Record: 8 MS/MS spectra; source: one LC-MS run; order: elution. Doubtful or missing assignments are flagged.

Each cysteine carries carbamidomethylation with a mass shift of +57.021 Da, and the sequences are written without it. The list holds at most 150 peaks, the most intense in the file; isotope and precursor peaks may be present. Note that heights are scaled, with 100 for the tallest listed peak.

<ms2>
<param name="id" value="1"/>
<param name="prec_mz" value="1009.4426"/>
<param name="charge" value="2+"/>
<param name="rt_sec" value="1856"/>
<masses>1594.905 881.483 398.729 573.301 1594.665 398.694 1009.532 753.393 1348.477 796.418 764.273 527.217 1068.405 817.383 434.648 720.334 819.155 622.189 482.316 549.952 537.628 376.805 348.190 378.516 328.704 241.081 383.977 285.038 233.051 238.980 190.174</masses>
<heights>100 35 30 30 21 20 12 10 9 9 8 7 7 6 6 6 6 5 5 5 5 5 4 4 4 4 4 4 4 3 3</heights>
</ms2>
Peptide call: (+42.01)-SEDSSSGAHLTSPM(+15.99)PGASNK
Estimated confidence: possible, 60%
Fragment annotation: y3 at 348.19, y6 at 573.30, y7 at 720.33, y8 at 817.38, y8-CH4SO at 753.39, b2-H2O at 241.08

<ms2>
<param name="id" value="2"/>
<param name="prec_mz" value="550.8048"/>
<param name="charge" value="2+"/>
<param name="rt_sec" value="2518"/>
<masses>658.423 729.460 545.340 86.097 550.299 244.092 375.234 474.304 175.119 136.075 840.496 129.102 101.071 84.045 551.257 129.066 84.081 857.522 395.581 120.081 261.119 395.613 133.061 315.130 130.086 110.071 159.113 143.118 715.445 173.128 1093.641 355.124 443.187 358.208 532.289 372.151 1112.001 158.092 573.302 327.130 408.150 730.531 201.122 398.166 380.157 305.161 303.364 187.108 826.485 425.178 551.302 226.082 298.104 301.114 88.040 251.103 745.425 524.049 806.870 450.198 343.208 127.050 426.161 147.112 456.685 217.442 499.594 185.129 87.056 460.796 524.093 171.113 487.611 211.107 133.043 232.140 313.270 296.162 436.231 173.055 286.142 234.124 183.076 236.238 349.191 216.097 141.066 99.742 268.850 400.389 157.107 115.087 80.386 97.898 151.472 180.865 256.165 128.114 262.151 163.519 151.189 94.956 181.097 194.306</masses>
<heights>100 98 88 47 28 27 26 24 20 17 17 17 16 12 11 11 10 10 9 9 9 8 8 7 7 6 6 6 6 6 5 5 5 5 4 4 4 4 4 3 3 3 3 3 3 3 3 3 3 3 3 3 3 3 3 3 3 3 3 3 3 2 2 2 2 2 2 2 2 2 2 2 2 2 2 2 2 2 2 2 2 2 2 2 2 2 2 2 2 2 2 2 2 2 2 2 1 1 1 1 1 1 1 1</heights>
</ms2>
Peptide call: AGDQALAVSLR
Estimated confidence: confident, 99%
Fragment annotation: y1 at 175.12, y3 at 375.23, y4 at 474.30, y5 at 545.34, y6 at 658.42, y7 at 729.46, y8 at 857.52, b2 at 129.07, b3 at 244.09, b4 at 372.15, b5 at 443.19, y1-H2O at 157.11, y1-NH3 at 158.09, y3-NH3 at 358.21, y8-NH3 at 840.50, b3-H2O at 226.08, b4-NH3 at 355.12, b5-H2O at 425.18, b5-NH3 at 426.16, a2 at 101.07, a3 at 216.10, int. AV-CO at 143.12, int. VS-CO at 159.11, int. AV at 171.11, int. GD at 173.06, int. SL-CO at 173.13, int. AL at 185.13, int. VS at 187.11, int. SL at 201.12, int. ALA at 256.17, int. GDQ at 301.11, int. DQA at 315.13, immonium Q-NH3 at 84.05, immonium L/I at 86.10, immonium D at 88.04

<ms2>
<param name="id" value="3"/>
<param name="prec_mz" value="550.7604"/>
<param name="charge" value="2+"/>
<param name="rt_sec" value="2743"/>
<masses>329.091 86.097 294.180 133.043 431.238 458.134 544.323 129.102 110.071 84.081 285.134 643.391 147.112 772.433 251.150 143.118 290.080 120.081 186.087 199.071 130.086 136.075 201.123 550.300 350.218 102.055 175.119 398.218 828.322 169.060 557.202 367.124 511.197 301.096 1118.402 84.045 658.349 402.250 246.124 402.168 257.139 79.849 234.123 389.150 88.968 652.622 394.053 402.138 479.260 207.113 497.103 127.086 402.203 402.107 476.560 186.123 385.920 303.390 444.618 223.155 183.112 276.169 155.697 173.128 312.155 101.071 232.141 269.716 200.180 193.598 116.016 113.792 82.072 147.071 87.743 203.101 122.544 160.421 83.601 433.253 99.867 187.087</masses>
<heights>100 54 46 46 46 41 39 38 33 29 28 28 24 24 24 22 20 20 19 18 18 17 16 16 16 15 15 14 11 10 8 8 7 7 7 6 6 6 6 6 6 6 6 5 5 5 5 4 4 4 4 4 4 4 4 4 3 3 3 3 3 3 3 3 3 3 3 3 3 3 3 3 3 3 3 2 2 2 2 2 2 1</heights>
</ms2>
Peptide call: (-17.03)-QGCEVLHFK
Estimated confidence: confident, 99%
Fragment annotation: y1 at 147.11, y2 at 294.18, y3 at 431.24, y4 at 544.32, y5 at 643.39, y6 at 772.43, b2 at 169.06, b3 at 329.09, b4 at 458.13, b5 at 557.20, y1-H2O at 129.10, y1-NH3 at 130.09, y2-H2O at 276.17, a1 at 84.05, a3 at 301.10, int. LH-CO at 223.16, int. LH at 251.15, int. HF-CO at 257.14, int. HF at 285.13, int. CE at 290.08, int. VLH at 350.22, int. CEV at 389.15, int. LHF at 398.22, int. EVLH at 479.26, immonium K-NH3 at 84.08, immonium L/I at 86.10, immonium Q at 101.07, immonium E at 102.06, immonium H at 110.07, immonium F at 120.08, immonium C(cam) at 133.04

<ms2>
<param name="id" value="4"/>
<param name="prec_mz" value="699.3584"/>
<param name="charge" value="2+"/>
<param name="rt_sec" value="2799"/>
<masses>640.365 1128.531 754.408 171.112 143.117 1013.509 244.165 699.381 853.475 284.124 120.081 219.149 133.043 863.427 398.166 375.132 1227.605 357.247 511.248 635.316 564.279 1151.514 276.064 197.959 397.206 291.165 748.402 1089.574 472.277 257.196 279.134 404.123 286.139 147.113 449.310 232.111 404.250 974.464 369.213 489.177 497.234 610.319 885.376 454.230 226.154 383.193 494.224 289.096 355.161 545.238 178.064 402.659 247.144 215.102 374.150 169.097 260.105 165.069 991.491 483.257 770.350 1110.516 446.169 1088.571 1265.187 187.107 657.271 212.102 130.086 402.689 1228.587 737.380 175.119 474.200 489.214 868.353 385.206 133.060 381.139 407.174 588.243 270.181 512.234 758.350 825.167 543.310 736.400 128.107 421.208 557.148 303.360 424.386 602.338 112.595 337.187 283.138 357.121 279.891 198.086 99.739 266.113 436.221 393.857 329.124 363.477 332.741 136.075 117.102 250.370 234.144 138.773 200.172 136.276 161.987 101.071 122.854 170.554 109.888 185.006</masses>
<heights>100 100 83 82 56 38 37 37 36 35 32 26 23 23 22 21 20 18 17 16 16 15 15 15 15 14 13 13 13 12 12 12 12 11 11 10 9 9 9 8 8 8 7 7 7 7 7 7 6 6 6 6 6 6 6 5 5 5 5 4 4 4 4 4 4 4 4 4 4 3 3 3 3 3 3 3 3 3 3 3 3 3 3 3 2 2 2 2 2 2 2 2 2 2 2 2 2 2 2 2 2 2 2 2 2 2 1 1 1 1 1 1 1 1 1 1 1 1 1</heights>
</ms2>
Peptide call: VAVDCVNPADLPK
Estimated confidence: confident, 99%
Fragment annotation: y1 at 147.11, y2 at 244.17, y3 at 357.25, y4 at 472.28, y5 at 543.31, y6 at 640.37, y7 at 754.41, y8 at 853.48, y9 at 1013.51, y10 at 1128.53, y11 at 1227.61, b2 at 171.11, b3 at 270.18, b4 at 385.21, b5 at 545.24, b7 at 758.35, y1-NH3 at 130.09, y2-H2O at 226.15, y7-H2O at 736.40, y7-NH3 at 737.38, y10-H2O at 1110.52, a2 at 143.12, int. PA at 169.10, int. VD-CO at 187.11, int. NP at 212.10, int. VD at 215.10, int. CV-CO at 232.11, int. CV at 260.11, int. DC at 276.06, int. NPA at 283.14, int. PAD at 284.12, int. AVD at 286.14, int. CVN at 374.15, int. VDC at 375.13, int. PADL at 397.21, int. NPAD at 398.17, int. AVDC at 446.17, int. VDCV at 474.20, int. DCVN at 489.18, immonium C(cam) at 133.04
Likely interfering peptide: FVCQDIACIGSK (2+), giving y2 at 234.14, b2 at 247.14, y3 at 291.17, y4 at 404.25, b3 at 407.17, y5 at 564.28, y6 at 635.32, y7 at 748.40, y8 at 863.43, y9 at 991.49, y10 at 1151.51

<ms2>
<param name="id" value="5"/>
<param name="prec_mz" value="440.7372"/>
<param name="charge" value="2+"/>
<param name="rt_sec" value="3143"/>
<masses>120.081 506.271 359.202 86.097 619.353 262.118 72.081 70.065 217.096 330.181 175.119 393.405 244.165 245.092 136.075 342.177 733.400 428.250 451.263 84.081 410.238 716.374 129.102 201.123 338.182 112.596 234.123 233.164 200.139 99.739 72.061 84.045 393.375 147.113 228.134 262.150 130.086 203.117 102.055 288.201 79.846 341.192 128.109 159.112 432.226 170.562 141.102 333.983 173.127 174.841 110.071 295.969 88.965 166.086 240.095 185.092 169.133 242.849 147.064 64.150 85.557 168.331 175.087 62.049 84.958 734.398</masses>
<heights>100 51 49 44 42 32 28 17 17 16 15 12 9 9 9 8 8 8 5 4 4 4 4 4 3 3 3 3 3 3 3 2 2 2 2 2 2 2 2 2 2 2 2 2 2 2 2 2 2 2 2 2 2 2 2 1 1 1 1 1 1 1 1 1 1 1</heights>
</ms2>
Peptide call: FNIFPSR
Estimated confidence: confident, 99%
Fragment annotation: y1 at 175.12, y2 at 262.15, y3 at 359.20, y4 at 506.27, y5 at 619.35, y6 at 733.40, b2 at 262.12, y3-H2O at 341.19, y3-NH3 at 342.18, y6-NH3 at 716.37, b2-NH3 at 245.09, a2 at 234.12, p-NH3++ at 432.23, int. PS at 185.09, int. NI-CO at 200.14, int. NI at 228.13, immonium P at 70.07, immonium L/I at 86.10, immonium F at 120.08, y6 M+1 at 734.40

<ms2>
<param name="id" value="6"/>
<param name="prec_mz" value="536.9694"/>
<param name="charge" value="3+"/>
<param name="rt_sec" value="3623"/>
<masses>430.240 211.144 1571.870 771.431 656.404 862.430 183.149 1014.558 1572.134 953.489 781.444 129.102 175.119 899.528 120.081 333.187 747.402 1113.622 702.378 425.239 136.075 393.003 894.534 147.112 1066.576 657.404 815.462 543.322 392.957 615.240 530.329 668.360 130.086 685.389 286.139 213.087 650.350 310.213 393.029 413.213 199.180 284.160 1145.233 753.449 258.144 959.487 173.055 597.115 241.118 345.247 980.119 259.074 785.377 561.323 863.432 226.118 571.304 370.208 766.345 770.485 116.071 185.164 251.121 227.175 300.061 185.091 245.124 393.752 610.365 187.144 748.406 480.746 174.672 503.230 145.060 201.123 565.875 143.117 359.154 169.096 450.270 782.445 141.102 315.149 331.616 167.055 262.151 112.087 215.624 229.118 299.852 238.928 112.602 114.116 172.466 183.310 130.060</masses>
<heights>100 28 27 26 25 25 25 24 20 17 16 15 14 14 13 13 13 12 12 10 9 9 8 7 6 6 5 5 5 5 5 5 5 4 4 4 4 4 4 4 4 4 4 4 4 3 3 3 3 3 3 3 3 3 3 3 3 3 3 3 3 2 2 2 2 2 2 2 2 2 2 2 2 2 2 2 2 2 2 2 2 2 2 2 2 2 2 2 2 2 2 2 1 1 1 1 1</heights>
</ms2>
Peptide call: DGLPLVDKDLIPASR
Estimated confidence: confident, 99%
Fragment annotation: y1 at 175.12, y2 at 262.15, y3 at 333.19, y4 at 430.24, y4++ at 215.62, y5 at 543.32, y6 at 656.40, y7 at 771.43, y8 at 899.53, y8++ at 450.27, y9 at 1014.56, y10 at 1113.62, b2 at 173.06, b3 at 286.14, b9 at 953.49, b10 at 1066.58, y2-NH3 at 245.12, y4-NH3 at 413.21, a2 at 145.06, a3 at 258.14, int. PA-CO at 141.10, int. PA at 169.10, int. LI-CO at 199.18, int. DL-CO at 201.12, int. LI at 227.18, int. DL at 229.12, int. PLV at 310.21, int. DKD at 359.15, int. PLVD at 425.24, int. PLVDKD at 668.36, immonium R-NH3 at 112.09, y6 M+1 at 657.40
Likely interfering peptide: LPDWTDVVK (2+), giving y1 at 147.11, b2 at 211.14, y3 at 345.25, y5 at 561.32, y6 at 747.40, y7 at 862.43, y8 at 959.49

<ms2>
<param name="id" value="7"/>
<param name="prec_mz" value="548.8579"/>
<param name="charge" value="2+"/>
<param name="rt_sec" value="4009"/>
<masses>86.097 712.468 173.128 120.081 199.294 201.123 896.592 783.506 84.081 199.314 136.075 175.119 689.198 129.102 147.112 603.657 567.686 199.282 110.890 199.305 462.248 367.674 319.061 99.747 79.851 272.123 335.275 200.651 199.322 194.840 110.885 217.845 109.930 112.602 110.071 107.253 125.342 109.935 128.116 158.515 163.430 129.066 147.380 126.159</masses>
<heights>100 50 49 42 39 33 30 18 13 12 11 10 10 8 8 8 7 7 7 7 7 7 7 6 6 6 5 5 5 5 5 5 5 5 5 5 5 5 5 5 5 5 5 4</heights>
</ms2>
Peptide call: SIIAPLLTIR
Estimated confidence: probable, 90%
Fragment annotation: y1 at 175.12, y6 at 712.47, y7 at 783.51, y8 at 896.59, b2 at 201.12, a2 at 173.13, immonium L/I at 86.10

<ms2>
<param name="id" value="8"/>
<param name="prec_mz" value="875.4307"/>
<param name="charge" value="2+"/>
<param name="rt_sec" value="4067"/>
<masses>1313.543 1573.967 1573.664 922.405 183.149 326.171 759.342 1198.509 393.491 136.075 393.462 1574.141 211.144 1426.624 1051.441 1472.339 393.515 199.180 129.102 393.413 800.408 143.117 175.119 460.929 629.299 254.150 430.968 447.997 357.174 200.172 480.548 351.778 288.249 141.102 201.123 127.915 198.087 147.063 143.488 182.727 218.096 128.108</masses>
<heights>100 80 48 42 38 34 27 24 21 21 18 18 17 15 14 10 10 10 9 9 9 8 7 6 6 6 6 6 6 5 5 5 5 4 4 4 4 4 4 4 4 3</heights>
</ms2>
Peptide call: ILPIDFEYSGYNYR
Estimated confidence: confident, 99%
Fragment annotation: y1 at 175.12, y6 at 759.34, y7 at 922.41, y8 at 1051.44, y9 at 1198.51, y10 at 1313.54, y11 at 1426.62, a2 at 199.18, int. PID at 326.17, immonium Y at 136.08

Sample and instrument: The sample is from Schistosoma mansoni. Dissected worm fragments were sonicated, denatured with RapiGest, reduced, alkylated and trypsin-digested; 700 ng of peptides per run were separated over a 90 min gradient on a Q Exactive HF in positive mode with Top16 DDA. Recorded for this sample: material: esophageal fragment of adult worm; time: adult, 45 days after mouse infection. Enzyme: trypsin. Mass spectrometer used: Q Exactive HF.